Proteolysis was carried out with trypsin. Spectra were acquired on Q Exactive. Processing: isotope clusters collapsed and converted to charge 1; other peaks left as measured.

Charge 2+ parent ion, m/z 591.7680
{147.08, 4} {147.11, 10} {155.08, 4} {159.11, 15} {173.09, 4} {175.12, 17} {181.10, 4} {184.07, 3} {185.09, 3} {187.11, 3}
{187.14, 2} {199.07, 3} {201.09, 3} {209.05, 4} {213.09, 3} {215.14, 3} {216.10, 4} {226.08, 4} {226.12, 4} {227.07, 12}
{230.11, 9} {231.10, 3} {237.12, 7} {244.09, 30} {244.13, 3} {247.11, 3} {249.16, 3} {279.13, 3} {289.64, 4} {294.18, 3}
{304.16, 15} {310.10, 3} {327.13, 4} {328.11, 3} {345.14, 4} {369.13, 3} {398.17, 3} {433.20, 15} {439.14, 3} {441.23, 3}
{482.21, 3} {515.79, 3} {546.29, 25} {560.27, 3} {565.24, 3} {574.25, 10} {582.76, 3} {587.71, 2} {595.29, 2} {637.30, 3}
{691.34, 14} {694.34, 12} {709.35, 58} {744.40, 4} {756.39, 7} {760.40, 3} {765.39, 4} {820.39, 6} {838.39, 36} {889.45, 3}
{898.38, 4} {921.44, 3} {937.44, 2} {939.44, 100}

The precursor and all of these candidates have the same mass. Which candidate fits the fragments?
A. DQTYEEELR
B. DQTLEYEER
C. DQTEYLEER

C, that is, DQTEYLEER. b and y ions matched in the spectrum: 6 for A, 7 for B and 9 for C.

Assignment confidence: 99%
Peak annotations: 175.12 [y1] | 304.16 [y2] | 433.20 [y3] | 546.29 [y4] | 709.35 [y5] | 838.39 [y6] | 939.44 [y7] | 244.09 [b2] | 345.14 [b3] | 691.34 [y5-18] | 226.08 [b2-18] | 227.07 [b2-17] | 327.13 [b3-18] | 328.11 [b3-17] | 216.10 [a2] | 582.76 [parent-18^2+] | 213.09 [internal TE-18] | 230.11 [internal QT] | 231.10 [internal TE]